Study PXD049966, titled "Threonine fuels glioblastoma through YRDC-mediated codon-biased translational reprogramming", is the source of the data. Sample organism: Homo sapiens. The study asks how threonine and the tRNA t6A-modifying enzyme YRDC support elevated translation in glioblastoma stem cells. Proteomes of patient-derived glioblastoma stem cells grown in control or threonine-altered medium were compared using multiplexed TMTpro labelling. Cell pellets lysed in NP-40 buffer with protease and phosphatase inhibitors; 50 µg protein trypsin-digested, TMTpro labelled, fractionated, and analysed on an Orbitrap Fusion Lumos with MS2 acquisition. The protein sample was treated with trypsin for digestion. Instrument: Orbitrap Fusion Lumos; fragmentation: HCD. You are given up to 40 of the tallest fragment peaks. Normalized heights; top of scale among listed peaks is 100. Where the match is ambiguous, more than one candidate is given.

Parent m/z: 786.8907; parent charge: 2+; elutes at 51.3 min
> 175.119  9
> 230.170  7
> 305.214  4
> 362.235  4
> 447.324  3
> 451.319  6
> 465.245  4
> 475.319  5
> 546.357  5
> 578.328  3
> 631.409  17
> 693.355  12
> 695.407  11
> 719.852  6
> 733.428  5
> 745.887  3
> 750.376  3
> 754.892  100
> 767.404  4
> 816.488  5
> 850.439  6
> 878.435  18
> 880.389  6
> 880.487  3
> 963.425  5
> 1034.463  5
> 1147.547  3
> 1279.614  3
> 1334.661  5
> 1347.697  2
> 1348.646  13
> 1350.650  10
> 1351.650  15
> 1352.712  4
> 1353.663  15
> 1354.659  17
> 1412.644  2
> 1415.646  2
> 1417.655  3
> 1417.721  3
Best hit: [TMTpro]-GLAM[Oxidation]GGGGGASFDR
Match confidence: fair
Peak labels: y1 at 175.12 | intact tag at 305.21 | b1 at 362.24 | a2 at 447.32 | b2 at 475.32 | b3 at 546.36 | prec-CH4SO²⁺ at 754.89 | y10 at 880.39 | y11-CH4SO at 963.43 | y12-CH4SO at 1034.46 | y13-CH4SO at 1147.55 | b13-CH4SO at 1334.66